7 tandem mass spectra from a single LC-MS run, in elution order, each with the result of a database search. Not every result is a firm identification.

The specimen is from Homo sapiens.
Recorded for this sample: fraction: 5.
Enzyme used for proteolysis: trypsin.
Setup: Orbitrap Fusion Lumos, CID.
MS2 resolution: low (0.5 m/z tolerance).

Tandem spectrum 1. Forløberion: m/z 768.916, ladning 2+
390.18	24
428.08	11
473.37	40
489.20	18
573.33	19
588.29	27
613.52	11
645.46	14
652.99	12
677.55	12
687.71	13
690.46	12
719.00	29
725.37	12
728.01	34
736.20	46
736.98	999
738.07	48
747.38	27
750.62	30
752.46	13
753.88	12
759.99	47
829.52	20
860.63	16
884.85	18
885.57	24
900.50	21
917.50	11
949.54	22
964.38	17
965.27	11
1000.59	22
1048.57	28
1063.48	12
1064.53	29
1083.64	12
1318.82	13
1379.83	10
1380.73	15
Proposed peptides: {"[+229.1629]-C[+57.0215]VVGSQGM[+15.9949]PK[+229.1629]": "fairly high"}
Organism: Homo sapiens | Order not fixed by the main ion series: G4-G7, P9-K10
Peak labels:
- 473.37: y2
- 949.54: y7
- 1048.57: y8
- 390.18: b1
- 588.29: b3
- 917.50: b7
- 1064.53: b8
- 900.50: b7-NH3
- 759.99: precursor-H2O++

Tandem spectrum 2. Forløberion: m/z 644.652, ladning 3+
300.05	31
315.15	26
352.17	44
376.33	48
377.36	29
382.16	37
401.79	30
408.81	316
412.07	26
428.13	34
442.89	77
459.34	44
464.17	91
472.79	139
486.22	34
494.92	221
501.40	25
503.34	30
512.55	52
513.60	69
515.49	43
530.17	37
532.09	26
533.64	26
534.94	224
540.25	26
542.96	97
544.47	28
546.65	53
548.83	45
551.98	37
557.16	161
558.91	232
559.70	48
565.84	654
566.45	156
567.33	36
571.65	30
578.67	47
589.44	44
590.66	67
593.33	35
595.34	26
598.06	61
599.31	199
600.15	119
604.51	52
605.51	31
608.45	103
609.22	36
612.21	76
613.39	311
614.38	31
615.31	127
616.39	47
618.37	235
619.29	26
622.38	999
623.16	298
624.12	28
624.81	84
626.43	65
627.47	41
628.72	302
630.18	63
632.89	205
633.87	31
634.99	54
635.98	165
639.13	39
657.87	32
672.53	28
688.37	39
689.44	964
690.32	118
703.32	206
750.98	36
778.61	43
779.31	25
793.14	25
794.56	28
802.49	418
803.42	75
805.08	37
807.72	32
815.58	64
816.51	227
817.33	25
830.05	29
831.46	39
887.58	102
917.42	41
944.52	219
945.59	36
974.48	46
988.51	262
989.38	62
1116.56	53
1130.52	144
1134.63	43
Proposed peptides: {"[+229.1629]-QC[+57.0215]ANLQN[+0.9840]AIADAEQR": "fairly high"}
Organism: Homo sapiens | Order not fixed by the main ion series: Q1-A3, N7-A8, A12-R15
Peak labels:
- 503.34: y4
- 618.37: y5
- 689.44: y6
- 802.49: y7
- 401.79: y7++
- 988.51: y9
- 494.92: y9++
- 1116.56: y10
- 558.91: y10++
- 615.31: y11++
- 589.44: b3
- 703.32: b4
- 816.51: b5
- 408.81: b5++
- 944.52: b6
- 472.79: b6++
- 1130.52: b8
- 565.84: b8++
- 622.38: b9++
- 613.39: b9-H2O++
- 619.29: y5 isotope
- 690.32: y6 isotope
- 803.42: y7 isotope
- 817.33: b5 isotope
- 945.59: b6 isotope
- 989.38: y9 isotope

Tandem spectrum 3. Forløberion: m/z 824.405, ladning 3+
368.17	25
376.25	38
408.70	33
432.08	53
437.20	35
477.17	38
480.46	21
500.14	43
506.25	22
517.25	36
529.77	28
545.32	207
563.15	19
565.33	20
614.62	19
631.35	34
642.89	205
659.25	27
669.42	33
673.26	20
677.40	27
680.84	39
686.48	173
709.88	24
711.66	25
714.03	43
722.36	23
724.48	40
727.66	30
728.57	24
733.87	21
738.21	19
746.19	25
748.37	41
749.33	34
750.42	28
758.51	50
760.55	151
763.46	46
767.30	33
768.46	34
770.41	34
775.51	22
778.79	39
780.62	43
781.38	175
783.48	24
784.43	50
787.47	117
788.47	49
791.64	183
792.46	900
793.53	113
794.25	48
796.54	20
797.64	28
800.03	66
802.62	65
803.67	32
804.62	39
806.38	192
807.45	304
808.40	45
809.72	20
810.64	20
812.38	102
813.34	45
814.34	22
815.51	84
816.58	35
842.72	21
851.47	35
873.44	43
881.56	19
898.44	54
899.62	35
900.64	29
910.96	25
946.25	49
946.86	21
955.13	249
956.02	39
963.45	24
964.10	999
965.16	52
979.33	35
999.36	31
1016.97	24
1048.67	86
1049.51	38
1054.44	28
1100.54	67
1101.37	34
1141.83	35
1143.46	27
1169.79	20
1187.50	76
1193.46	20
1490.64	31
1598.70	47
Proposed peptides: {"NEMGIPQQTTSPENAGPQNTK[+229.1629]": "high"}
Organism: Homo sapiens | Order not fixed by the main ion series: N1-G4, P6-Q7, S11-A15, G16-T20
Peak labels:
- 376.25: y1
- 873.44: y6
- 686.48: y11++
- 787.47: y13++
- 851.47: y14++
- 964.10: y16++
- 432.08: b4
- 545.32: b5
- 770.41: b7
- 898.44: b8
- 999.36: b9
- 1100.54: b10
- 1598.70: b15
- 1048.67: b20++
- 955.13: y16-H2O++
- 642.89: y10++ or b12++
- 899.62: b8 isotope
- 1101.37: b10 isotope

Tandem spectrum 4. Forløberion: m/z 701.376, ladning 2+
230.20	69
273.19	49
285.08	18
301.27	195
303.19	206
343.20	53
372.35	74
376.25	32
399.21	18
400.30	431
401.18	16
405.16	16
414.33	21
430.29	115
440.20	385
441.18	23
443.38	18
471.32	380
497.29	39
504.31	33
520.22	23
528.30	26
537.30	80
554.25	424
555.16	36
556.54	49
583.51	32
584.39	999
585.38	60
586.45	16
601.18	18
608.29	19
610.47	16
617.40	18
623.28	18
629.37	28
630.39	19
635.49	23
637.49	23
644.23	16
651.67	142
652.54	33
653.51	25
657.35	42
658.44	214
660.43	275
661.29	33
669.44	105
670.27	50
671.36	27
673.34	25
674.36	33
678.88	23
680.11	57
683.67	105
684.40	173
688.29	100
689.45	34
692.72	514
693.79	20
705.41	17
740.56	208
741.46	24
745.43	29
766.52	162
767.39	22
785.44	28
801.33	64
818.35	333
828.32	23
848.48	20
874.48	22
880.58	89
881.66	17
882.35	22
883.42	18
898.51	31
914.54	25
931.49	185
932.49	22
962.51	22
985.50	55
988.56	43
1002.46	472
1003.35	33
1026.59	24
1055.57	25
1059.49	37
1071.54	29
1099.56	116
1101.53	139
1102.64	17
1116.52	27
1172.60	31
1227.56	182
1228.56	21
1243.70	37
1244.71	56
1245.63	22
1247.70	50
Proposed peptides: {"[+229.1629]-AVAILC[+47.9847]NHQR": "fairly high"}
Organism: Homo sapiens | Order not fixed by the main ion series: L5-C6
Peak labels:
- 303.19: y2
- 440.20: y3
- 554.25: y4
- 818.35: y6
- 931.49: y7
- 1002.46: y8
- 1101.53: y9
- 301.27: b1
- 400.30: b2
- 471.32: b3
- 584.39: b4
- 848.48: b6
- 962.51: b7
- 1099.56: b8
- 1227.56: b9
- 537.30: y4-NH3
- 688.29: y5-NH3
- 801.33: y6-NH3
- 985.50: y8-NH3
- 273.19: a1
- 372.35: a2
- 669.44: a5
- 1071.54: a8
- 692.72: precursor-H2O++
- 401.18: b2 isotope
- 441.18: y3 isotope
- 555.16: y4 isotope
- 585.38: b4 isotope
- 689.45: y5-NH3 isotope
- 932.49: y7 isotope
- 1003.35: y8 isotope
- 1102.64: y9 isotope
- 1228.56: b9 isotope

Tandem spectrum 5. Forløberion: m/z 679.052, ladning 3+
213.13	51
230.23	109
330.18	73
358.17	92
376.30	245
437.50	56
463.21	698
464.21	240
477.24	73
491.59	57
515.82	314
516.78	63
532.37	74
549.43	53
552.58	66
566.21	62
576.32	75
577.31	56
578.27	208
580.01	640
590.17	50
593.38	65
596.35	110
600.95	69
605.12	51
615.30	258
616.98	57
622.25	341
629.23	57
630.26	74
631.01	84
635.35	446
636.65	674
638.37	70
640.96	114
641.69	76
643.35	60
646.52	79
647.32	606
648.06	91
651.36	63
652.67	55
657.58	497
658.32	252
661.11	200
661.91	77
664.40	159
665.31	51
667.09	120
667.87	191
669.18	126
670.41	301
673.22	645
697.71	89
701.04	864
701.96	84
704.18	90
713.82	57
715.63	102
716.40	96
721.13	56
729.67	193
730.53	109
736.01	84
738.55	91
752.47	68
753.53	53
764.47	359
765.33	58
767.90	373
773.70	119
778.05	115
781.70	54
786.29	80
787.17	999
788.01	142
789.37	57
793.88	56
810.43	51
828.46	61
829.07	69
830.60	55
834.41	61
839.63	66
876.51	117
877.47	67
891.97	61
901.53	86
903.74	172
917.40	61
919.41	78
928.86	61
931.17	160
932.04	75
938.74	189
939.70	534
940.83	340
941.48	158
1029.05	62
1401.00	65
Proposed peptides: {"[+229.1629]-QK[+229.1629]WEQIEGN[+0.9840]SK[+229.1629]": "high"}
Organism: Homo sapiens | Order not fixed by the main ion series: none
Peak labels:
- 376.30: y1
- 463.21: y2
- 578.27: y3
- 635.35: y4
- 764.47: y5
- 661.11: y9++
- 839.63: y10++
- 715.63: b2
- 901.53: b3
- 515.82: b4++
- 580.01: b5++
- 636.65: b6++
- 701.04: b7++
- 729.67: b8++
- 787.17: b9++
- 778.05: b9-H2O++
- 330.18: a1
- 673.22: precursor-H2O+++
- 464.21: y2 isotope
- 765.33: y5 isotope

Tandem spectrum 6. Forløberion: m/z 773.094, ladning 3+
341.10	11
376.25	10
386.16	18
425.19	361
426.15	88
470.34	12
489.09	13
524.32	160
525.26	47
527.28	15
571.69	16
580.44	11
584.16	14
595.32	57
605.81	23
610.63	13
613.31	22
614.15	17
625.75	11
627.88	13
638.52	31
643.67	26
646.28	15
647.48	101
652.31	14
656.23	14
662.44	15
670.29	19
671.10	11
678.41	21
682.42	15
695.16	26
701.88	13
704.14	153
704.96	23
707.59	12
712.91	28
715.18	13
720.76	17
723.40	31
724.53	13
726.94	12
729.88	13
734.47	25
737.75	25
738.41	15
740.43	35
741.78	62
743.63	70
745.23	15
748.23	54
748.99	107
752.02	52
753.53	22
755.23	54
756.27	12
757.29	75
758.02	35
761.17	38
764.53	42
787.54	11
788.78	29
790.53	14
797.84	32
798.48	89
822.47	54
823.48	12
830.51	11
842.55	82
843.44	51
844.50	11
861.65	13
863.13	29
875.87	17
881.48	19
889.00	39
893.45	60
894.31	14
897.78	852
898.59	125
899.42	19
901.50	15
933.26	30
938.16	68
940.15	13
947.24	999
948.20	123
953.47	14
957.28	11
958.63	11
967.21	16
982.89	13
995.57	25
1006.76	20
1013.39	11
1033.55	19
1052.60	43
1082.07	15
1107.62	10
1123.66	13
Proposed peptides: {"[+229.1629]-NPTASAAPLGTTLAVQAVPTAH": "high"}
Organism: Homo sapiens | Order not fixed by the main ion series: N1-A4, S5-A7, P8-L9, G10-T11, T12-L13, Q16-A17, T20-H22
Peak labels:
- 425.19: y4
- 524.32: y5
- 723.40: y7
- 822.47: y8
- 893.45: y9
- 613.31: b4
- 842.55: b7
- 1052.60: b9
- 605.81: b11++
- 712.91: b13++
- 897.78: b17++
- 947.24: b18++
- 995.57: b19++
- 647.48: b12-H2O++
- 704.14: b13-H2O++
- 426.15: y4 isotope
- 724.53: y7 isotope
- 823.48: y8 isotope
- 843.44: b7 isotope
- 894.31: y9 isotope

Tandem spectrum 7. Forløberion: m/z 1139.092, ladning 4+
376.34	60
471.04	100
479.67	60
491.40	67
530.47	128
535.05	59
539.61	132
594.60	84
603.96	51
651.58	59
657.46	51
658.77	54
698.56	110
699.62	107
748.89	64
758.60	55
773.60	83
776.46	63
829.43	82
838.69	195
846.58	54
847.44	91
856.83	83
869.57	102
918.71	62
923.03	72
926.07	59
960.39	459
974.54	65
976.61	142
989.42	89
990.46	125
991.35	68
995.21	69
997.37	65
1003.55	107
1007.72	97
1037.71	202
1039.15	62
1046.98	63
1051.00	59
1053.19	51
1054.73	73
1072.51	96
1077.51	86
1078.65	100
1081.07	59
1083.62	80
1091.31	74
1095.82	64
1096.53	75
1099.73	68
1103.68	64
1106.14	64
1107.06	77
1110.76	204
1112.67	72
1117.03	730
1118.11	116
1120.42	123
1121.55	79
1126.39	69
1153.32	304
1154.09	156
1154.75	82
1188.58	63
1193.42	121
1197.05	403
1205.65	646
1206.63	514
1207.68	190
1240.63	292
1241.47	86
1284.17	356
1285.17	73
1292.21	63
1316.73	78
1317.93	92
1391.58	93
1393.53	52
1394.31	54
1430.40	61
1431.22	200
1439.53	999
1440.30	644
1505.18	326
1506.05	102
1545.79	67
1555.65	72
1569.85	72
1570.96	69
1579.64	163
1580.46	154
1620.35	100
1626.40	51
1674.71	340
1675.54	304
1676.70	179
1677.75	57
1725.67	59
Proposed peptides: {"[+229.1629]-SSSPTSSLTQPIEMPTLSSSPTEERPTVGPGQQDN[+0.9840]PLLK[+229.1629]": "low", "[+229.1629]-SSSPTSSLTQPIEMPTLSSSPTEERPTVGPGQ[+0.9840]QDNPLLK[+229.1629]": "very low", "[+229.1629]-SSSPTSSLTQPIEMPTLSSSPTEERPTVGPGQQ[+0.9840]DNPLLK[+229.1629]": "very low"}
Organism: Homo sapiens
Peak labels (top candidate):
- 847.44: y14++
- 1054.73: y17++
- 1153.32: y19++
- 1197.05: y20++
- 1240.63: y21++
- 1284.17: y22++
- 856.83: y22+++
- 1391.58: y24++
- 1439.53: y25++
- 960.39: y25+++
- 1505.18: y26++
- 1569.85: y27++
- 1626.40: y28++
- 1674.71: y29++
- 1117.03: y29+++
- 1193.42: y31+++
- 491.40: b3
- 776.46: b6
- 976.61: b8
- 1077.51: b9
- 1205.65: b10
- 1037.71: b18++
- 1081.07: b19++
- 1579.64: b28++
- 838.69: b14++ or y14-H2O++
- 1206.63: b10 isotope